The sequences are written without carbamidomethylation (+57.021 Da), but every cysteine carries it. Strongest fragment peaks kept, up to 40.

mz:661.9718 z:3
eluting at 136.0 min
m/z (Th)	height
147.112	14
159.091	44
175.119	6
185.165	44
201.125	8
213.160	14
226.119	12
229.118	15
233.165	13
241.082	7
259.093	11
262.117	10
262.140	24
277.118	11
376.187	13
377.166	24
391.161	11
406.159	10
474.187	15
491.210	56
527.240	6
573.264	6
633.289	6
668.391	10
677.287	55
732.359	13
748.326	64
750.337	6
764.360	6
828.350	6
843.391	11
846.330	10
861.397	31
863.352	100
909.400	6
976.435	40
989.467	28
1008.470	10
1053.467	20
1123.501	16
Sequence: VIGGFEEEFLDAWNDDK - confident
Modified residues: none
Monoisotopic mass: 1982.8898 Da
Error: +1.9 ppm
Share of listed intensity explained: 84%
Protein match: PLD phosphodiesterase domain-containing protein (Bd3603, Q6MHE6)
Position in protein: 623-639
Peak identities: 147.112: y1 | 262.140: y2 | 377.166: y3 | 491.210: y4 | 677.287: y5 | 748.326: y6 | 863.352: y7 | 976.435: y8 | 1123.501: y9 | 213.160: b2 | 732.359: b7 | 861.397: b8 | 1008.470: b9 | 474.187: y4-NH3 | 846.330: y7-NH3 | 843.391: b8-H2O | 185.165: a2 | 201.125: internal LD-CO | 229.118: internal LD | 241.082: internal EE-H2O | 259.093: internal EE | 262.117: internal GGF | 277.118: internal FE | 376.187: internal FLD | 391.161: internal GGFE | 406.159: internal FEE | 159.091: Imm-W

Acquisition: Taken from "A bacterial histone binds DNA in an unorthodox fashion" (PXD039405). Sample details: organism: Bdellovibrio bacteriovorus; material: cells; extract: whole cell extract; method: Q Exactive, HCD, 120 min gradient. Digestion protease: trypsin. Peptides were fragmented with HCD.